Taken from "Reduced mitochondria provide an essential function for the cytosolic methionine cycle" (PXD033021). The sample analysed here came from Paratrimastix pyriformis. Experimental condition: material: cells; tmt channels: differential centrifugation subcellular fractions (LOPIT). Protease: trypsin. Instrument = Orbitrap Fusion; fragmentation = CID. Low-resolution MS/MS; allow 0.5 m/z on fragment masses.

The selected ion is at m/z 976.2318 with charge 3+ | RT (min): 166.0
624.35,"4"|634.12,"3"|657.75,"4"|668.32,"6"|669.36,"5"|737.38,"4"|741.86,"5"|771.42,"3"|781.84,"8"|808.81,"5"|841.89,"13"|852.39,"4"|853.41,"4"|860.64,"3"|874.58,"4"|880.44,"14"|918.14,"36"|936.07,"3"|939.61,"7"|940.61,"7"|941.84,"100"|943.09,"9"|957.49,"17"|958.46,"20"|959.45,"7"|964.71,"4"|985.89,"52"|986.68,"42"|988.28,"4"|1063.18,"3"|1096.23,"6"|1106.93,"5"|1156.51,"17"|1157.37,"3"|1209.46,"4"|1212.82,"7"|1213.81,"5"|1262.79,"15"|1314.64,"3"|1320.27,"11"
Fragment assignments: b4 624.35, b5 737.38, y9 860.64, y15++ 880.44, y10 957.49, b14++ 985.89, y11 1314.64
Candidate: [TMT6plex]-APILITTPMVQSMK[TMT6plex]PGSVIVDLAS (highly likely)
Modifications: a TMT 6/10/11-plex tag on the N-terminus and a TMT 6/10/11-plex tag on K14; Elemental formula: C126[13C]8H230N28[15N]2O37S2; Matched intensity: 20%; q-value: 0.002; Source protein: NAD(P) transhydrogenase, mitochondrial (PAPYR_8461, B0F474); Organism: Paratrimastix pyriformis; Measured neutral mass: 2925.674 Da; Cleavage: one end was not made by the enzyme